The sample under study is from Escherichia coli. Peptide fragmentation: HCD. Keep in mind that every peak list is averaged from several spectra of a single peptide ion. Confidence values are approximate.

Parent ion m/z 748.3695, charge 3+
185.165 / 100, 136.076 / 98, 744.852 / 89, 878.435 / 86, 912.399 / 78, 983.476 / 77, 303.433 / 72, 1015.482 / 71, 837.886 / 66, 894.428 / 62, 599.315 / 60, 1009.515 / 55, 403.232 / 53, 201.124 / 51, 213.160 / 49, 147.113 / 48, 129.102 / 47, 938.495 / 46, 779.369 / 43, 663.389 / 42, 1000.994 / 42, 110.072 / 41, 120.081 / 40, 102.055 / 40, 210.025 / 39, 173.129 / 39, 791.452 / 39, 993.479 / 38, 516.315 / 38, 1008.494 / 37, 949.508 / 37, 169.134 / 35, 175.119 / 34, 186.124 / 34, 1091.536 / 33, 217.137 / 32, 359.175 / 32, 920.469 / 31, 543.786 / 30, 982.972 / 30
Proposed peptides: {"LGEHNIDVLE[Dioxidation]GNEQFINAAK": "90%"}
Modifications: dioxidation on E10
Molecular formula: C96H151N27O35
Monoisotopic mass: 2242.0866 Da
Intensity explained: 31%
Peak labels:
- Imm-E, 102.06
- Imm-H, 110.07
- Imm-F, 120.08
- y1-H2O, 129.10
- y1, 147.11
- y2-NH3, 201.12
- y4, 403.23
- y5, 516.32
- y6, 663.39
- b7, 779.37
- y7, 791.45
- b8, 878.44
- y8, 920.47
- y10, 1091.54